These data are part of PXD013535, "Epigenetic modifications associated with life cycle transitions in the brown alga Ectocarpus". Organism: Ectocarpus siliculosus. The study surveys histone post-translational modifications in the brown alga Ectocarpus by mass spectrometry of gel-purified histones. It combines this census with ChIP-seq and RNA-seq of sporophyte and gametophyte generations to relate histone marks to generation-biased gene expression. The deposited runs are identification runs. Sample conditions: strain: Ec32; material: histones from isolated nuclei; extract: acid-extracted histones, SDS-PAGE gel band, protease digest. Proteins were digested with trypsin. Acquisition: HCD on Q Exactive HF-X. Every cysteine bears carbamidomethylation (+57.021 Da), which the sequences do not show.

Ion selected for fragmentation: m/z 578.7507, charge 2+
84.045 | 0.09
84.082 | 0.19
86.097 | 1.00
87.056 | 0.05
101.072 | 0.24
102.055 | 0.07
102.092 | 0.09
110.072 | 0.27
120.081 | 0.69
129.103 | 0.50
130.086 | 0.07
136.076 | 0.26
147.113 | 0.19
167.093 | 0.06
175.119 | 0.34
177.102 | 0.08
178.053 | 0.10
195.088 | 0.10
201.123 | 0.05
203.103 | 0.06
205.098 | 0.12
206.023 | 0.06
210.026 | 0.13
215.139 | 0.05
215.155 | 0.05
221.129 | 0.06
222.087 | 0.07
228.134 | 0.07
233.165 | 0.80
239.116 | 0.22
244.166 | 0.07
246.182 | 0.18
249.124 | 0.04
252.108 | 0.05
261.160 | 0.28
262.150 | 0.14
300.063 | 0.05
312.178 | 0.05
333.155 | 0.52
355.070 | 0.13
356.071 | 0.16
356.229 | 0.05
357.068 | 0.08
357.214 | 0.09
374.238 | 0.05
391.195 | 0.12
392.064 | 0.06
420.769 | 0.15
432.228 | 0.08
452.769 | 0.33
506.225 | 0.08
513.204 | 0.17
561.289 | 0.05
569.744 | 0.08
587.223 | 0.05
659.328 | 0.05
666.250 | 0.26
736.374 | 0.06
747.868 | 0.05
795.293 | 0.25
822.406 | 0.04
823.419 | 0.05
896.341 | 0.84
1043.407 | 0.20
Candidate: IFTECDESR, 0.99
Formula: C47H73N13O19S | Explained intensity: 50% | Source protein: Pyruvate kinase (Esi_0349_0012, D7FYR2) | Protein's organism: Ectocarpus siliculosus | Precursor neutral mass: 1155.487 Da
Peak identities: 86.10 [immonium L/I], 896.34 [y7+], 233.17 [a2+], 120.08 [immonium F], 175.12 [y1+], 261.16 [b2+], 666.25 [y5+], 795.29 [y6+], 1043.41 [y8+], 513.20 [y8-H2O++], 262.15 [y2+], 391.20 [y3+], 84.05 [immonium E-H2O], 506.23 [y4+], 569.74 [prec-H2O++], 102.06 [immonium E], 221.13 [FT-CO internal], 249.12 [FT internal]